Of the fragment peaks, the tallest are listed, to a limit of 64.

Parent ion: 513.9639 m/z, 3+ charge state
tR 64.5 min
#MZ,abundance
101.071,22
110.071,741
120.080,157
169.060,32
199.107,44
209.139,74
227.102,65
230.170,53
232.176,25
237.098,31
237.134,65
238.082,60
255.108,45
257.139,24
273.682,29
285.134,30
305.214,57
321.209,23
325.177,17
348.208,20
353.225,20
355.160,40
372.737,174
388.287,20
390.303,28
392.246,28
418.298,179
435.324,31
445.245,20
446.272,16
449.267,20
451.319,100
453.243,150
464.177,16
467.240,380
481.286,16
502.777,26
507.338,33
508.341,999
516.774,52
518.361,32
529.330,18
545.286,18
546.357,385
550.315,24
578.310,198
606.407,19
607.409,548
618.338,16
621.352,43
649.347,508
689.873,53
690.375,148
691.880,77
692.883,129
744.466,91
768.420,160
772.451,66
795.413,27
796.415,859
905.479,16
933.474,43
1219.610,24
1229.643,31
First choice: [TMTpro]-SGEAFHVGK[TMTpro]
Confidence: 99%
Modified residues: a TMTpro tag on the N-terminus and a TMTpro tag on K9
Precursor error: -0.2 ppm
Cleavages seen: 8 of 8
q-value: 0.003
Ions assigned: 110.071 H immonium, 120.080 F immonium, 209.139 int. HV-CO, 237.134 int. HV, 257.139 int. FH-CO, 285.134 int. FH, 305.214 intact tag, 372.737 y4^2, 392.246 b1, 446.272 y5^2, 449.267 b2, 451.319 y1, 467.240 b6^2, 508.341 y2, 516.774 b7^2, 545.286 b8^2, 550.315 a3, 578.310 b3, 607.409 y3, 621.352 a4, 649.347 b4, 744.466 y4, 768.420 a5, 796.415 b5, 905.479 a6, 933.474 b6

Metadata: Experimental condition: fraction: 1. The digestion used trypsin. Fragmentation used: HCD.